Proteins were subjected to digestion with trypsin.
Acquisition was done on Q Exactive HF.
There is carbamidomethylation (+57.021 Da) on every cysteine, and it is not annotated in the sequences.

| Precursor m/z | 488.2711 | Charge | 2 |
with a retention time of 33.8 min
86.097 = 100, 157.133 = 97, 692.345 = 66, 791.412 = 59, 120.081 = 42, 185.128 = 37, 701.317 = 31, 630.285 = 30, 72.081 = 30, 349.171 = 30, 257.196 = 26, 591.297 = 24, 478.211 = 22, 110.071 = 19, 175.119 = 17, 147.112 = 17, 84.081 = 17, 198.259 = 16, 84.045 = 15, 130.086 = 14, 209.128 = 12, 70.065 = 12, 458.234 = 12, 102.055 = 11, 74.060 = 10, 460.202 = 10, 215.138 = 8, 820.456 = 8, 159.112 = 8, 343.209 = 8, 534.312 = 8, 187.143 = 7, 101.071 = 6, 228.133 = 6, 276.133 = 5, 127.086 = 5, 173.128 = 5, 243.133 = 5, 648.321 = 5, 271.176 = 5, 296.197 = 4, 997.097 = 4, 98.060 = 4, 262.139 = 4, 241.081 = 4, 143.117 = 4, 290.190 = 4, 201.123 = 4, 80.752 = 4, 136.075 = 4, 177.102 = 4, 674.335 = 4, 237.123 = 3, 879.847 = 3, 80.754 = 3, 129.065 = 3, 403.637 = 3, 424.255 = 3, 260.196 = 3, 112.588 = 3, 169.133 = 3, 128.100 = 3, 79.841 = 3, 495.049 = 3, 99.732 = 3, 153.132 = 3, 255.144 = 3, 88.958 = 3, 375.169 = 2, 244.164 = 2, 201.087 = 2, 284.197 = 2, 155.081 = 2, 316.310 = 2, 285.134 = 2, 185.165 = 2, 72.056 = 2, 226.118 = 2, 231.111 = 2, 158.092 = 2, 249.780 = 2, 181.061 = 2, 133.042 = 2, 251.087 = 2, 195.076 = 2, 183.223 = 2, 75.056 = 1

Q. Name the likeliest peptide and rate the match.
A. {"AIVTIESDK": "high"}

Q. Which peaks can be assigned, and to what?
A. imm(V) (72.081), imm(T) (74.060), imm(E-H2O) (84.045), imm(K-NH3) (84.081), imm(L/I) (86.097), imm(E) (102.055), y1-NH3 (130.086), y1 (147.112), a2 (157.133), int. VT-CO (173.128), b2 (185.128), int. TI-CO (187.143), int. VT (201.123), int. TI (215.138), int. IE (243.133), y2 (262.139), b3 (284.197), y3 (349.171), y4-H2O (460.202), y4 (478.211), y5 (591.297), y6-H2O (674.335), y6 (692.345), y7 (791.412)